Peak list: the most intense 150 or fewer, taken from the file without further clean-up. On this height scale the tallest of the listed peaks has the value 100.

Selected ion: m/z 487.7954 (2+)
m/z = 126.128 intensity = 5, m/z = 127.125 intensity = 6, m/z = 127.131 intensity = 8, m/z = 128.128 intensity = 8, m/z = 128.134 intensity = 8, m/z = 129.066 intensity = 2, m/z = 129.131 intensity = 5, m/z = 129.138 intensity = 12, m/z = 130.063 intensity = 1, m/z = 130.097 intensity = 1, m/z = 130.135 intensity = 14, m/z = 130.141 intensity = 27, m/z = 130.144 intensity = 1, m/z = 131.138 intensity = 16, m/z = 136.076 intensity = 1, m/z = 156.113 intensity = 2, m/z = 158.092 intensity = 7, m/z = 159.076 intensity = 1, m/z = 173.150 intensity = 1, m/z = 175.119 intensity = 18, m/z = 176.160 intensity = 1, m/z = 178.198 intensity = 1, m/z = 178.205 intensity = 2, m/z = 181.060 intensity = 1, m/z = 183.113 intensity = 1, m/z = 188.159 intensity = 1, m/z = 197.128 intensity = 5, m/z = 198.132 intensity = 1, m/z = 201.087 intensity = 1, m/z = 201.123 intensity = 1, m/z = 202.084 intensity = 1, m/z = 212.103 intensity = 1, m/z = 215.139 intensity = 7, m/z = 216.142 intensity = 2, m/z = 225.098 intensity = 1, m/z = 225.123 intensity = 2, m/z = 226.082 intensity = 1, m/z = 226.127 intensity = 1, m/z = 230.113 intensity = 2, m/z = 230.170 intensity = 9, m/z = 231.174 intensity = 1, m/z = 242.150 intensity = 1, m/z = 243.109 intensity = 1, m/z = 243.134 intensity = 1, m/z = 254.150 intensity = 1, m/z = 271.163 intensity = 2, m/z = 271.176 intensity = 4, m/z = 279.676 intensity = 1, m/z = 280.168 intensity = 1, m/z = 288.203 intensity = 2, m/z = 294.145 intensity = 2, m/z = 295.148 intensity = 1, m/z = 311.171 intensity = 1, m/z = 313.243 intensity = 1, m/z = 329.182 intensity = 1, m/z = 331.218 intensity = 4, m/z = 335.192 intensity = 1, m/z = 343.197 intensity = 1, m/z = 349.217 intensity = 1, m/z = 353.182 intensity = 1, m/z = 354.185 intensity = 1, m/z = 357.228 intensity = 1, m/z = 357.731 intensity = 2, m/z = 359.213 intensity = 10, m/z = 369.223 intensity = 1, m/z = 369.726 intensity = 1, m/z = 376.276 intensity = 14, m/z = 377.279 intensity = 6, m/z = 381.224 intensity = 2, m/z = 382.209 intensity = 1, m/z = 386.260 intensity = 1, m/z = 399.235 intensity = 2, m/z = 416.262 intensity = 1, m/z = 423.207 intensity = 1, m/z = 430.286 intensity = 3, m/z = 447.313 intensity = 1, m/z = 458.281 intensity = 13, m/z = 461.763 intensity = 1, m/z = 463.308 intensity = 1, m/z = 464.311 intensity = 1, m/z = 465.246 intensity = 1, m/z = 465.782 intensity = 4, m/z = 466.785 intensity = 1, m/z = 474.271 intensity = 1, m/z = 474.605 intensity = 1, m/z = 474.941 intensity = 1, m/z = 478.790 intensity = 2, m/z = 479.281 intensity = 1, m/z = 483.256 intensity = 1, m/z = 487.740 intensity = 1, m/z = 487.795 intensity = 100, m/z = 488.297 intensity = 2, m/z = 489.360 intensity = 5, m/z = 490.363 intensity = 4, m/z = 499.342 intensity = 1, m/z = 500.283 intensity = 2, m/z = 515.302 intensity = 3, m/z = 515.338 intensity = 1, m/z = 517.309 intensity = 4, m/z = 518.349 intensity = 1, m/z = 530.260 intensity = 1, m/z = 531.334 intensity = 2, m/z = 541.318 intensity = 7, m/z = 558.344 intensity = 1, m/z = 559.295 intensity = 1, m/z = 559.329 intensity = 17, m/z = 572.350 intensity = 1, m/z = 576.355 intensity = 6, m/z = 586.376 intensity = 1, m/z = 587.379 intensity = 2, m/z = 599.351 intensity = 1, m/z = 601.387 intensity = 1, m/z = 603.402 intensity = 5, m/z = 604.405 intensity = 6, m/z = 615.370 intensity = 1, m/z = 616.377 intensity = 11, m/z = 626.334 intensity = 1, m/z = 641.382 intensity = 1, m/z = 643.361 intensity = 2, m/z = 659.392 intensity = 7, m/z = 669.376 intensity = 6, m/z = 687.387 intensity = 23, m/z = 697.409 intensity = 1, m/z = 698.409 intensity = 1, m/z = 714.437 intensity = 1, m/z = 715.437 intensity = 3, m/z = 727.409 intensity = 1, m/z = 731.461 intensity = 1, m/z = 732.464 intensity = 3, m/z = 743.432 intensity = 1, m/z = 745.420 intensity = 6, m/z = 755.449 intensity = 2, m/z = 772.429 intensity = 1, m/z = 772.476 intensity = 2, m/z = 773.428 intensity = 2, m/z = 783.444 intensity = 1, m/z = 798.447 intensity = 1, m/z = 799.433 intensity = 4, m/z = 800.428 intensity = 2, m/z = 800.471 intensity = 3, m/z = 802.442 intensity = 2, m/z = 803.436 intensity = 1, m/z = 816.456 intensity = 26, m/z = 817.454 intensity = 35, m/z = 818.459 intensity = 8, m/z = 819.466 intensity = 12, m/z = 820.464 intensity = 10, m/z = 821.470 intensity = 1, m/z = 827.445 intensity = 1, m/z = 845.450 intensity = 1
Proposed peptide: [TMT6plex]-EVTGALR [strong]
Mods: a TMT 6/10/11-plex tag on the N-terminus
Theoretical neutral mass: 973.5759 Da
Explained intensity: 60%
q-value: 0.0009
Order taken from the database: G4-A5
Fragment matches:
mz,ion
487.795,parent 2+
130.141,reporter ion
687.387,b5
175.119,y1
559.329,b3
131.138,reporter ion
130.135,reporter ion
458.281,b2
129.138,reporter ion
616.377,y6
359.213,b1
230.170,cleaved tag
128.134,reporter ion
127.131,reporter ion
128.128,reporter ion
541.318,b3-H2O
659.392,a5
158.092,y1-NH3
127.125,reporter ion
669.376,b5-H2O
129.131,reporter ion
126.128,reporter ion
517.309,y5
271.176,y2-NH3
331.218,a1
800.471,b6
430.286,a2
230.113,int(TGA)
478.790,parent-H2O 2+
488.297,parent 2+ isotope
772.476,a6
500.283,y5-NH3
531.334,a3
399.235,y4-NH3
288.203,y2
231.174,cleaved tag isotope
416.262,y4
242.150,int(GAL)
599.351,y6-NH3
479.281,parent-NH3 2+
329.182,int(VTGA)
343.197,int(TGAL)
212.103,int(TGA-H2O)
130.144,reporter ion

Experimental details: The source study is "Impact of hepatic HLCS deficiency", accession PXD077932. The sample originates from Mus musculus. Conditions of this sample: run type: fraction series; material: liver; genotype: Hlcs floxed; time: 24 h fasted; tmt mix: eGFP-injected control and iCre-injected Hlcs liver knockout; fraction: 23. Enzymatic digestion was performed using trypsin. The measurements used Orbitrap Fusion Lumos as the mass spectrometer and HCD for fragmentation.